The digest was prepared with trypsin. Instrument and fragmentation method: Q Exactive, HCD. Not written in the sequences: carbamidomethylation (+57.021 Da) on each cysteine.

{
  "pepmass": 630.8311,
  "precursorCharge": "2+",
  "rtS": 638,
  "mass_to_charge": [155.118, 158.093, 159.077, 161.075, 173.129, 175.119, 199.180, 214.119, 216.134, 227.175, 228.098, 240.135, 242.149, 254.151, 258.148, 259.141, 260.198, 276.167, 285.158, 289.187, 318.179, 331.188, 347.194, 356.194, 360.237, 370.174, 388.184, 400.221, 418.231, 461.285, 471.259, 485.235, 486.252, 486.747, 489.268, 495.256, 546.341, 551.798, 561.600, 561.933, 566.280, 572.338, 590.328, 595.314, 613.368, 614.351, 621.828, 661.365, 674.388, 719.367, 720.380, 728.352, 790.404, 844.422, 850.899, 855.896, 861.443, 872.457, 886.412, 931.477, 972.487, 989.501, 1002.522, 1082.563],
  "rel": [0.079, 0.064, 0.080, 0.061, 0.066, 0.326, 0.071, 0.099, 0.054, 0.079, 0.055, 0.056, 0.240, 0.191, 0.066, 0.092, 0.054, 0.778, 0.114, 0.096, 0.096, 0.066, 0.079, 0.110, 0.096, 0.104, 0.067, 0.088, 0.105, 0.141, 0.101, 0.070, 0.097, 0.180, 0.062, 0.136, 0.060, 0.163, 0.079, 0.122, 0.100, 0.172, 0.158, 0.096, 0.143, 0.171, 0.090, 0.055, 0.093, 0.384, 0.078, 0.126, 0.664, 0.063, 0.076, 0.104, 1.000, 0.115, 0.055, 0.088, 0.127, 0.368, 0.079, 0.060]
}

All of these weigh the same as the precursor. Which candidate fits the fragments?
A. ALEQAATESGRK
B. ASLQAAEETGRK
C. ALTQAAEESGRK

Final answer: B, ASLQAAEETGRK.

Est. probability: 99%
Fragment matches: [(159.077, "b2+"), (242.149, "LQ internal"), (254.151, "b3-H2O+"), (360.237, "y3+"), (400.221, "b4+"), (461.285, "y4+"), (471.259, "b5+"), (486.252, "y9-H2O++"), (486.747, "y9-NH3++"), (495.256, "y9++"), (551.798, "y10++"), (590.328, "y5+"), (595.314, "y11++"), (621.828, "prec-H2O++"), (719.367, "y6+"), (790.404, "y7+"), (844.422, "y8-NH3+"), (861.443, "y8+"), (972.487, "y9-NH3+"), (989.501, "y9+")]